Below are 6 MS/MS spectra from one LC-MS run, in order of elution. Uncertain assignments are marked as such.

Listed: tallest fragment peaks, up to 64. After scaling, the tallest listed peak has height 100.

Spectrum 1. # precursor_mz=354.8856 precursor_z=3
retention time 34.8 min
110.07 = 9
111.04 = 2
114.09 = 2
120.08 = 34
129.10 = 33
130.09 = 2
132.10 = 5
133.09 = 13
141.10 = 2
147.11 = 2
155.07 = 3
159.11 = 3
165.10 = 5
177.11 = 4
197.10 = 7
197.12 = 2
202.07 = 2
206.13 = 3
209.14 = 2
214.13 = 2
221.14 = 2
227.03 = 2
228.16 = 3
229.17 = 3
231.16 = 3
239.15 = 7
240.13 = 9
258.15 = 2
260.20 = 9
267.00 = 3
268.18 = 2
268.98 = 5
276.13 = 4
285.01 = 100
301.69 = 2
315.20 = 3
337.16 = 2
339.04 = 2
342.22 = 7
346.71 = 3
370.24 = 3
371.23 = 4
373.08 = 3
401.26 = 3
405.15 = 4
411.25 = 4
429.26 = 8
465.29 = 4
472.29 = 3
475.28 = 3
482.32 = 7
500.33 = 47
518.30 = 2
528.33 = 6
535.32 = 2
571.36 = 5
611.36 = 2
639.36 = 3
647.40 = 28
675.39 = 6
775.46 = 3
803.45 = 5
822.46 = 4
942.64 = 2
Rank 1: GRKSVFQKL - almost certain
Mods: none
Chemical formula: C48H83N15O12
Calculated monoisotopic mass: 1061.6346 Da
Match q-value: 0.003
Protein: Transcription factor SPT20 homolog (SUPT20H, Q8NEM7)
Peak identities: {"500.33": "a5", "120.08": "imm(F)", "647.40": "a6", "260.20": "y2", "429.26": "b4", "342.22": "b3", "197.10": "b2-NH3", "528.33": "b5", "675.39": "b6", "803.45": "b7", "132.10": "y1", "411.25": "b4-H2O", "371.23": "y3-NH3", "206.13": "b4-H2O 2+", "775.46": "a7", "370.24": "y3-H2O", "401.26": "a4", "535.32": "y4", "518.30": "y4-NH3", "214.13": "b2", "114.09": "y1-H2O"}

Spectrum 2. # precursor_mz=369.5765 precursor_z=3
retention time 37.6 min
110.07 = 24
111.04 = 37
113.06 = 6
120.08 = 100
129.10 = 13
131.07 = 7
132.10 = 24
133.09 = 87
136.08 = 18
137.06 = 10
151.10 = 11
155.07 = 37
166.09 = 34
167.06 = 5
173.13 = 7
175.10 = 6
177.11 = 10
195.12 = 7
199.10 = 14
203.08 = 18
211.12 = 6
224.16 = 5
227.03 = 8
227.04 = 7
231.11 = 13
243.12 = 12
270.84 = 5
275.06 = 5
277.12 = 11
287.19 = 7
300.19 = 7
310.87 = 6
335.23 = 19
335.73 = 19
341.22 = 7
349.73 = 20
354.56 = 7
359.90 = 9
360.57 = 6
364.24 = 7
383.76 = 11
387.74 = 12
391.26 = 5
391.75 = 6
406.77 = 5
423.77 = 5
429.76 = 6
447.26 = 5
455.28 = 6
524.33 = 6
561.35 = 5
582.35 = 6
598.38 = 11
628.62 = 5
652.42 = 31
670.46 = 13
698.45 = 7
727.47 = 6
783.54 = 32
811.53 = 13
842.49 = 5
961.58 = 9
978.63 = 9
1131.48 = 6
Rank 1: no reliable match

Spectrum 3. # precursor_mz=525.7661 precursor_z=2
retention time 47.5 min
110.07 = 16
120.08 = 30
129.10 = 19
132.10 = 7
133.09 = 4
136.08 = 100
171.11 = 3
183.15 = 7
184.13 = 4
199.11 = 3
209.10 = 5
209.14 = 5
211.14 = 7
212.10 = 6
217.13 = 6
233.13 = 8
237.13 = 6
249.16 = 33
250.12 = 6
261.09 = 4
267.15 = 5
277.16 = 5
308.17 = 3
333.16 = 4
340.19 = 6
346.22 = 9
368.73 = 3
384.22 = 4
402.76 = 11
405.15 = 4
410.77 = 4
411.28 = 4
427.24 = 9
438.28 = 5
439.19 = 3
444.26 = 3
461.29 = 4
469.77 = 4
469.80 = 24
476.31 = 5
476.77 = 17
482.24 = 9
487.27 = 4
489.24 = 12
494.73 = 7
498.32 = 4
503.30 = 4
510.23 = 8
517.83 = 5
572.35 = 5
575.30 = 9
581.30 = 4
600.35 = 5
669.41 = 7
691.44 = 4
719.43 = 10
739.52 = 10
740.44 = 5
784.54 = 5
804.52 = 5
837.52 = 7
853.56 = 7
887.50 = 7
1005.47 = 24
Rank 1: unassigned

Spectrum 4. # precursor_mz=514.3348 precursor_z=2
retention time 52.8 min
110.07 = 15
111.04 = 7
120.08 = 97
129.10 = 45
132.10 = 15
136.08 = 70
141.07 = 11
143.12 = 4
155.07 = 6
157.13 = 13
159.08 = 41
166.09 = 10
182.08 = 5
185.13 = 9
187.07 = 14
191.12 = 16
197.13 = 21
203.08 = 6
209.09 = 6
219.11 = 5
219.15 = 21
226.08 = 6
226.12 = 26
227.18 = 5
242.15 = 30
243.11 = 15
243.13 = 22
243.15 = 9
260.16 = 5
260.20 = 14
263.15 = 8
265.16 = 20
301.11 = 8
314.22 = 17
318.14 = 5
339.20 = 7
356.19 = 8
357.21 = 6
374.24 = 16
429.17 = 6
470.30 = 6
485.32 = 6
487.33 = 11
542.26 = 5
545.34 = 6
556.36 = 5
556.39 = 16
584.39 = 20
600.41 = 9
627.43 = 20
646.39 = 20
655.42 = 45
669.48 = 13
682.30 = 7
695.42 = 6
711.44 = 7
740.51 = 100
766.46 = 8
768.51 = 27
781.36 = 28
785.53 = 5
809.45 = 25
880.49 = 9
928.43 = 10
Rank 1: KRVSLALQL - more likely than not or SRKLVALQL - less likely
Different peptides fit this precursor.
Peak identities for the first candidate: {"740.51": "a7", "655.42": "b6", "242.15": "y2-H2O", "768.51": "b7", "243.13": "y2-NH3", "627.43": "a6", "584.39": "b5", "556.39": "a5", "132.10": "y1", "260.16": "y2"}
Likely co-fragmented peptide: DANQLLNKI [z=2] - b2 187.07, y2 260.20, b3 301.11, y3 374.24, b4 429.17, y4 487.33, b5 542.26, y5 600.41

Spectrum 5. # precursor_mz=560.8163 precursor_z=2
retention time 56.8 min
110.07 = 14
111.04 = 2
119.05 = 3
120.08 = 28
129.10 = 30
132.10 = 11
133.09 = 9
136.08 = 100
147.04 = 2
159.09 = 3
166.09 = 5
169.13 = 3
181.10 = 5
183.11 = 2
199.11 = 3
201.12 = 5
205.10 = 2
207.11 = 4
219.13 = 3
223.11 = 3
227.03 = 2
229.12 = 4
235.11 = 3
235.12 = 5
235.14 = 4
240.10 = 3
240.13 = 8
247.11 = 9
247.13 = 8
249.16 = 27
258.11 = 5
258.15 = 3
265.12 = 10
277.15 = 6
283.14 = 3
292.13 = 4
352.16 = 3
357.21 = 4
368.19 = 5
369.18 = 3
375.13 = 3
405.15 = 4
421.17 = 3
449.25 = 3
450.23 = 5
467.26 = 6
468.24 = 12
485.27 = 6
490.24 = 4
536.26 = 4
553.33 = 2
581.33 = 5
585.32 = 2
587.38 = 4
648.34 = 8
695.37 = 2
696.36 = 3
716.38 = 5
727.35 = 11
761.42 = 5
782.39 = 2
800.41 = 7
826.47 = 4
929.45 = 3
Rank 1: IYQEKVLDL - more likely than not
Peak identities: {"136.08": "imm(Y)", "249.16": "a2", "132.10": "y1", "247.13": "y2", "485.27": "int. QEKV", "277.15": "b2", "761.42": "b6", "229.12": "y2-H2O", "357.21": "int. EKV", "826.47": "y7-H2O", "587.38": "y5", "421.17": "int. YQE"}

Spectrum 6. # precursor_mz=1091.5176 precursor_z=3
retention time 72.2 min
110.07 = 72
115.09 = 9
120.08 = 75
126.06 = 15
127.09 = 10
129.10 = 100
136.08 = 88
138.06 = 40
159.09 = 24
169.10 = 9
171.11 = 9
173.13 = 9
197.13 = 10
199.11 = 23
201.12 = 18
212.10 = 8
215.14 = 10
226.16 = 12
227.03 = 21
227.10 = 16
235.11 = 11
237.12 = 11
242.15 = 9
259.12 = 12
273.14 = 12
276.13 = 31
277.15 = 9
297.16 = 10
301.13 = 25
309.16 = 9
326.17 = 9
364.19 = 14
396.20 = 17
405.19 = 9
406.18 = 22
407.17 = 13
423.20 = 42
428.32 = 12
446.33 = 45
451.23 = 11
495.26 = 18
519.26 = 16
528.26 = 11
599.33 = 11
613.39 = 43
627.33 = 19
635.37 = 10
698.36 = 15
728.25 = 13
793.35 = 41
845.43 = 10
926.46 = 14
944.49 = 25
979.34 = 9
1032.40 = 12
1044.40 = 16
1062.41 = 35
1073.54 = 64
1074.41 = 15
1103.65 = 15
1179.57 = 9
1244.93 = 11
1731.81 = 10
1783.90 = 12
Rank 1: none found

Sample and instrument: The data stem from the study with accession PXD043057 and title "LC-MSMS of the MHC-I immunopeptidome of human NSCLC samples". The origin of the sample is Homo sapiens. Sample details: material: lung tumor tissue; clinical group: non-small cell lung carcinoma; extract: MHC class I immunoprecipitation (W6/32), eluted peptides. Take into account that no protease digestion was applied to these peptides. The spectra were recorded on orbitrap.